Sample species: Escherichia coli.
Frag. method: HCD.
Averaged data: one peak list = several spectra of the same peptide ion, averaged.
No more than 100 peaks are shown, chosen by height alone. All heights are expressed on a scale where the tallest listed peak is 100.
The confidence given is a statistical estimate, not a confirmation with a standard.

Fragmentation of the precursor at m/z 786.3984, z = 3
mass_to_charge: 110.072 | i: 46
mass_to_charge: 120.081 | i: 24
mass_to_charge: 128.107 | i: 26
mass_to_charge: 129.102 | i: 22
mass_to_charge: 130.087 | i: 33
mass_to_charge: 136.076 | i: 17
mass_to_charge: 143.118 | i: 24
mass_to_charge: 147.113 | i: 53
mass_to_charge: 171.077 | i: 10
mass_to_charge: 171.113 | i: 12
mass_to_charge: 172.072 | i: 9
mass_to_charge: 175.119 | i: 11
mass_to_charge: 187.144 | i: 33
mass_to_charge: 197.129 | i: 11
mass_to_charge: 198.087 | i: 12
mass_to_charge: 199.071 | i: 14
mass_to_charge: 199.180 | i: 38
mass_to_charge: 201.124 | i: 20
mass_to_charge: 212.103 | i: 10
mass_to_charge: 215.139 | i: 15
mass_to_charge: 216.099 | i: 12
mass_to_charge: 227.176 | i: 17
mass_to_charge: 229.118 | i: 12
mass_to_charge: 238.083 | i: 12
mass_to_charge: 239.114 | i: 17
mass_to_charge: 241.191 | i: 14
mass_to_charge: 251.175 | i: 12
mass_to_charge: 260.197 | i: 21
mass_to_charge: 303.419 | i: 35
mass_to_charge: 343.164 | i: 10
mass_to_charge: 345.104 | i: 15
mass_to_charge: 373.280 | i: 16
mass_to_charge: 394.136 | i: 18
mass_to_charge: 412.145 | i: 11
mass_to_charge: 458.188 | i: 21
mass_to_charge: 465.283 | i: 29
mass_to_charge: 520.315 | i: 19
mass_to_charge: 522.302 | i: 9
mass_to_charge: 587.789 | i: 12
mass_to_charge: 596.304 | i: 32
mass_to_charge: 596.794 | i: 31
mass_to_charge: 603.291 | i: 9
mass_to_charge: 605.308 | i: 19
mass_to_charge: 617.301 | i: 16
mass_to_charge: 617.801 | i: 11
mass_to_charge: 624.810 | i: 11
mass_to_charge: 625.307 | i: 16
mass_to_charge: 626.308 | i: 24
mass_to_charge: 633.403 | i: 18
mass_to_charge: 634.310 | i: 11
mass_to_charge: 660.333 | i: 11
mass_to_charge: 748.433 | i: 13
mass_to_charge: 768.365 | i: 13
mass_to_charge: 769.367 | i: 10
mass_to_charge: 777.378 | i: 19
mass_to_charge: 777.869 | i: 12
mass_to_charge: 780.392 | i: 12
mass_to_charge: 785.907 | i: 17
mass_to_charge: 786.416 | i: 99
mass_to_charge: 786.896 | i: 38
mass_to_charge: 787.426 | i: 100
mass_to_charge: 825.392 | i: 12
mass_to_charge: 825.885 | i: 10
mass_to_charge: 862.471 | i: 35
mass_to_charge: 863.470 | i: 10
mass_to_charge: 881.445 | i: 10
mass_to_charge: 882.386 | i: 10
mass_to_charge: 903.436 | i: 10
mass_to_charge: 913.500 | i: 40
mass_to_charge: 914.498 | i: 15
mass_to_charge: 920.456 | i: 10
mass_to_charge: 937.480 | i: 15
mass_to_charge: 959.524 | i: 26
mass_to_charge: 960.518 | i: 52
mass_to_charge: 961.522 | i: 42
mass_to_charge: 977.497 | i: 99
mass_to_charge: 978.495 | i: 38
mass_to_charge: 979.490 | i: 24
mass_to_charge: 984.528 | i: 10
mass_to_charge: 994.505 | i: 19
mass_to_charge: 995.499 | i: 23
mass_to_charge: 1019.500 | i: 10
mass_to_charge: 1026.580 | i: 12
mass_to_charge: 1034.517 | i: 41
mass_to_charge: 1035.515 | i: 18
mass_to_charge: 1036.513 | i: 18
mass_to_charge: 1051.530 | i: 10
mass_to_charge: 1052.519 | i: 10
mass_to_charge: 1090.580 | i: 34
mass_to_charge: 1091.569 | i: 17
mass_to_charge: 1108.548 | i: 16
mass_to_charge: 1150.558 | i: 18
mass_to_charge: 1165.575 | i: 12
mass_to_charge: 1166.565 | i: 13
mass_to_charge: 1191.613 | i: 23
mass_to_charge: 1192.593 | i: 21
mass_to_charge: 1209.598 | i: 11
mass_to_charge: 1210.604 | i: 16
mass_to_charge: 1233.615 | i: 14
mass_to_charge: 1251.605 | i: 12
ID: [+58.0055]-IITHPNFNGNTLDNDIM[+15.9949]LIK (confidence 99%)
Elemental formula: C103H165N27O34S
Calculated monoisotopic mass: 2356.1733 Da
Backbone bonds with an ion: 13 of 19
Residues the ladder does not order: I1-F7
Labelled peaks:
ion	m/z
imm H	110.072
imm F	120.081
y1-H2O	129.102
y1-NH3	130.087
y1	147.113
y3++	187.144
y2	260.197
int. LDN	343.164
int. DND	345.104
y3	373.280
int. LDND	458.188
y4	520.315
b11-H2O++	625.307
y5	633.403
b11++	634.310
y6	748.433
y7	862.471
y7 isotope	863.470
b7	881.445
y8-CH4SO	913.500
y8-CH4SO isotope	914.498
y8	977.497
y8 isotope	978.495
y8 2nd isotope	979.490
b8	995.499
y9-CH4SO	1026.580
b9-H2O	1034.517
b9-H2O isotope	1035.515
b9-H2O 2nd isotope	1036.513
b9	1052.519
y9	1090.580
y9 isotope	1091.569
b10	1166.565
y10	1191.613